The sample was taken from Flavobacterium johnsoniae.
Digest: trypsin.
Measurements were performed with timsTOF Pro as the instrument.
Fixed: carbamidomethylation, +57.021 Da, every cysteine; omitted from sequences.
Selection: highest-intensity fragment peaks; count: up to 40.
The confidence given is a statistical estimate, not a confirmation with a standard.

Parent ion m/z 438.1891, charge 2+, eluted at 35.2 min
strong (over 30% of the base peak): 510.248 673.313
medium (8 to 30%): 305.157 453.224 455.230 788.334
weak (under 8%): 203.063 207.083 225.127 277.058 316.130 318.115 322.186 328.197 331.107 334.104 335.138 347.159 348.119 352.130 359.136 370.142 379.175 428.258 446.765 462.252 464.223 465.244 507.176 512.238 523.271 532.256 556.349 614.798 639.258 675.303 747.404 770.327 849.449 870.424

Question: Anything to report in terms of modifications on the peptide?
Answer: No.

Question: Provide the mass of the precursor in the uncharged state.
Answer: The calculation (m/z − 1.00728) × 2 returns 874.364 Da.

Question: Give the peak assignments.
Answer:
322.186: y2 +FR
453.224: y3 +M
510.248: y4 +G
673.313: y5 +Y
788.334: y6 +D
203.063: b2 +SD
305.157: y2-NH3
770.327: y6-H2O
348.119: b3-H2O
352.130: internal YGM

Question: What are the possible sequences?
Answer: SDYGMFR
Reliability: 0.99

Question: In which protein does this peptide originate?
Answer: TonB-dependent receptor (BKM63_07250, A0A1J7BVF0), residues 260 to 266; the same sequence is also encoded elsewhere (other genes: 1).

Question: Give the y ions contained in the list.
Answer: y2, y3, y4, y5 and y6.

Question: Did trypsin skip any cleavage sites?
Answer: Missed sites: 0.

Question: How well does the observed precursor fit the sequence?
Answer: Error -0.8 ppm vs. calculated m/z 438.1894.